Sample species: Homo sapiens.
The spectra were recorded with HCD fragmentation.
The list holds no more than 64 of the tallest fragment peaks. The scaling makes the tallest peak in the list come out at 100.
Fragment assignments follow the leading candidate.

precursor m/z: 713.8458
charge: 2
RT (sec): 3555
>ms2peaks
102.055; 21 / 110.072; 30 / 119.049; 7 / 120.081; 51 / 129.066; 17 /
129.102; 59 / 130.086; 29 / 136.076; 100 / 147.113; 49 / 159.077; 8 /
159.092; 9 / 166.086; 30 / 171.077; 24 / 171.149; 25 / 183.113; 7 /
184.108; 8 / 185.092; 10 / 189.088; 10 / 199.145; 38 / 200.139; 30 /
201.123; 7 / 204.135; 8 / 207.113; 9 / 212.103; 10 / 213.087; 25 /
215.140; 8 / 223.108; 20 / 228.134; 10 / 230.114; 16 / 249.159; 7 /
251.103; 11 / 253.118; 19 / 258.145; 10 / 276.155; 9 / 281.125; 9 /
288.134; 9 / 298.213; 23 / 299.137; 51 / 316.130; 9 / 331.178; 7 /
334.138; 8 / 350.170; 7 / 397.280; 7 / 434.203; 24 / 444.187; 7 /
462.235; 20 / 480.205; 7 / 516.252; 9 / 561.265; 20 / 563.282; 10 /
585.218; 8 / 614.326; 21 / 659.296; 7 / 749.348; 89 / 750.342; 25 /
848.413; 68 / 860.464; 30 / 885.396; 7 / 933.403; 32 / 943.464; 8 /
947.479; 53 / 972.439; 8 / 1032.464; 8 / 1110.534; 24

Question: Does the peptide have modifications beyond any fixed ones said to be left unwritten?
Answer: No.

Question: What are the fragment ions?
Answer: 102.055 (E immonium), 129.066 (b2+), 129.102 (y1-H2O+), 130.086 (y1-NH3+), 136.076 (Y immonium), 147.113 (y1+), 159.077 (internal GT), 159.092 (W immonium), 171.077 (internal TS-H2O), 171.149 (internal VV-CO), 189.088 (internal TS), 199.145 (internal VV), 212.103 (b3-H2O+), 223.108 (internal SY-CO), 230.114 (b3+), 251.103 (internal SY), 258.145 (y2-H2O+), 276.155 (y2+), 288.134 (internal TW), 299.137 (b4-H2O+), 316.130 (internal WE), 350.170 (internal SYV), 462.235 (y3+), 480.205 (b5+), 561.265 (b6-H2O+), 563.282 (y4+), 749.348 (y6+), 848.413 (y7+), 947.479 (y8+), 1110.534 (y9+)

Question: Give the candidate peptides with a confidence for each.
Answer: AGTSYVVGETWEK
Confidence: very strong, 99%